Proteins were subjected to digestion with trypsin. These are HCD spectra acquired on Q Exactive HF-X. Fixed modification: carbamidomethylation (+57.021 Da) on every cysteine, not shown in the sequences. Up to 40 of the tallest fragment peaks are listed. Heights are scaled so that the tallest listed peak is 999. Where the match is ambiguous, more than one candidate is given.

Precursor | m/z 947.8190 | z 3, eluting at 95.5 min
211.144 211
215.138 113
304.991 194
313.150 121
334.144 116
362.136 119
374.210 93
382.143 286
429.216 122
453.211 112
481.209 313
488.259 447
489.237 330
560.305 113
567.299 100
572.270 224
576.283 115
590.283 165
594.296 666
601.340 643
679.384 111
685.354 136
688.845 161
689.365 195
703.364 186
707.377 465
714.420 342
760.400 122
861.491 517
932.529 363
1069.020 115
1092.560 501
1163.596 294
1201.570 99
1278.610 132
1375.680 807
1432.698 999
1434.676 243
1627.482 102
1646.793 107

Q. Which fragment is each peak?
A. y3 (374.210), y4 (488.259), y5 (601.340), y6 (714.420), y7 (861.491), y8 (932.529), y9 (1092.560), y10 (1163.596), y11 (1278.610), y12 (1375.680), y13 (1432.698), b3 (382.143), b4 (481.209), b5 (594.296), b6 (707.377), b5-H2O (576.283), b6-H2O (689.365), a6 (679.384), int. IP (211.144), int. TL (215.138), int. SM[Oxidation]V (334.144), int. PLYD (489.237), int. PLYDT (590.283), int. PLYDTL (703.364)

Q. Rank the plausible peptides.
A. FSM[Oxidation]VIIPLYDTLGPDACAFIINQAR (prob. 0.99)